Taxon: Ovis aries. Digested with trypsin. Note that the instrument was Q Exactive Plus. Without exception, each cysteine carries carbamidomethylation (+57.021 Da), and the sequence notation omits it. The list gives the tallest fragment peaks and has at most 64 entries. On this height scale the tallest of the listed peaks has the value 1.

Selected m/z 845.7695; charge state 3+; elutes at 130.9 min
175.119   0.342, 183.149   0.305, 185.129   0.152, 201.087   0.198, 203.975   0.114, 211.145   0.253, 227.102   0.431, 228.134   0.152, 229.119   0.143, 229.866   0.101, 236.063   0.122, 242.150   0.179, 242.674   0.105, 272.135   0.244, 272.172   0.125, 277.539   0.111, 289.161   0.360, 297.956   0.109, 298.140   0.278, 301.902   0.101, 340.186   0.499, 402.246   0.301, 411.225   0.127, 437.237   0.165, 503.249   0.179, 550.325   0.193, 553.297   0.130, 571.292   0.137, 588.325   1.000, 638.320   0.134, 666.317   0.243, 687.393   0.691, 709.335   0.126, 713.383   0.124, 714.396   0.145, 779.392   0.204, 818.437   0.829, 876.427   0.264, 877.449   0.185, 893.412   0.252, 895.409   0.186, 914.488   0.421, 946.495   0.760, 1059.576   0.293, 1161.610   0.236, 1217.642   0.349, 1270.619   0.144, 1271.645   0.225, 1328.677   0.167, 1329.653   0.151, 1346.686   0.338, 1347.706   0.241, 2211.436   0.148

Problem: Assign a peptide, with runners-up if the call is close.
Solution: AEPLPEIYYIEGTLQMVWINR (confidence 99%)

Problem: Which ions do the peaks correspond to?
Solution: y1 175.119; internal PL-CO 183.149; b2 201.087; internal PL 211.145; internal EP 227.102; internal IN 228.134; internal LQ 242.150; y2-NH3 272.135; y2 289.161; b3 298.140; internal EPL 340.186; y3 402.246; b4 411.225; internal EPLP 437.237; internal PEIY 503.249; internal PLPEI 550.325; internal IYYI 553.297; y4-NH3 571.292; y4 588.325; internal PEIYY 666.317; y5 687.393; internal PLPEIY 713.383; internal PEIYYI 779.392; y6 818.437; y7 946.495; y8 1059.576; y10 1217.642; y11-H2O 1328.677; y11-NH3 1329.653; y11 1346.686

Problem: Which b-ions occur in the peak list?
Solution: b2, b3 and b4.